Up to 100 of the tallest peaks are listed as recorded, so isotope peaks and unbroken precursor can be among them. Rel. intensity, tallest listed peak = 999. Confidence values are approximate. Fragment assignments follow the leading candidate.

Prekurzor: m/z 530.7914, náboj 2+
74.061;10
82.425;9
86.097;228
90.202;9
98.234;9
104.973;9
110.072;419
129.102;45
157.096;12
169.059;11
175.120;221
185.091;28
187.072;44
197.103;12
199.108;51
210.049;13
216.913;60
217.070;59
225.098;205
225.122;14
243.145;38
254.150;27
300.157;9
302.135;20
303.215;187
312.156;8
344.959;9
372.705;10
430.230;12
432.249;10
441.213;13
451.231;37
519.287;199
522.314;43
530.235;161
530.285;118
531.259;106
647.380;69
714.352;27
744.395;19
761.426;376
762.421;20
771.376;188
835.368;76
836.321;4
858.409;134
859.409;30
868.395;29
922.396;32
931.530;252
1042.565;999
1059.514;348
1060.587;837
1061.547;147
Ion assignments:
175.12,y1 +R
303.22,y2 +K
432.25,y3 +E
519.29,y4 +S
647.38,y5 +K
761.43,y6 +N
931.53,y8 +GI
187.07,b2 +EG
300.16,b3 +I
744.40,y6-NH3
372.71,y6-NH3++
169.06,b2-H2O
86.10,imm(L/I)
Match: EGINKSEKR (confidence 0.99)
Modifications: none; Calculated mass: 1059.5673 Da; Precursor error: +0.9 ppm; Backbone bonds with an ion: 8 of 8; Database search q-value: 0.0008; Neutral mass: 1059.568 Da; Stretches of unproven order: none

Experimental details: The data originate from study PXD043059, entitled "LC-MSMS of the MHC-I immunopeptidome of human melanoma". The biological source of the sample is Homo sapiens. Conditions of this sample: extract: MHC class I immunoprecipitated peptides. Digestion: none; peptides measured without protease treatment. Tandem mass spectra were obtained on orbitrap.